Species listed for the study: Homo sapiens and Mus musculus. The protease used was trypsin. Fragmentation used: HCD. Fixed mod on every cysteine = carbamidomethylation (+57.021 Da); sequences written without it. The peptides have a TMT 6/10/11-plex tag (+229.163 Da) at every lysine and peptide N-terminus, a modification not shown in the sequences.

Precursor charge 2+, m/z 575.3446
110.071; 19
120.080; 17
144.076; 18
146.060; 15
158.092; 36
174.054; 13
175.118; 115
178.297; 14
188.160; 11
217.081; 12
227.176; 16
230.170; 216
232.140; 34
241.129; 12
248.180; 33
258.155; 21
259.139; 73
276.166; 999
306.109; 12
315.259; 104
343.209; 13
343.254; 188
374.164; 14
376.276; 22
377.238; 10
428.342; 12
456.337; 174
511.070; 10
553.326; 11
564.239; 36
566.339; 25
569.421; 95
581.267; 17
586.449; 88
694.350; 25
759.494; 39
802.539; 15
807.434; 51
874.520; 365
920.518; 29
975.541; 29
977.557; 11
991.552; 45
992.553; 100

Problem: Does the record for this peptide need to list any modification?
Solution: Yes; oxidation to kynurenine on W4.

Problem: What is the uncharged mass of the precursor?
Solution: It comes to 1148.675 Da, via (m/z − 1.00728) × 2.

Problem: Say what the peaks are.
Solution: 158.09 is y1-NH3; 175.12 is y1; 217.08 is internal DT; 227.18 is internal LL; 230.17 is cleaved tag; 258.16 is y2-H2O; 259.14 is y2-NH3; 276.17 is y2; 306.11 is internal W[Trp->Kynurenin]D; 315.26 is a1; 343.25 is b1; 374.16 is y3-NH3; 428.34 is a2; 456.34 is b2; 564.24 is y4-NH3; 566.34 is precursor-H2O++; 569.42 is b3; 581.27 is y4; 694.35 is y5; 759.49 is b4; 807.43 is y6; 874.52 is b5

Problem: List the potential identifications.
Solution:
1. ILLW[Trp->Kynurenin]DTR, high, 90%

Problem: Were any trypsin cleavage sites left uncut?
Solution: Count: 0.

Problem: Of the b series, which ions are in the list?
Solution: b1, b2, b3, b4 and b5.

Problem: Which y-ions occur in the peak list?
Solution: y1, y2, y4, y5 and y6.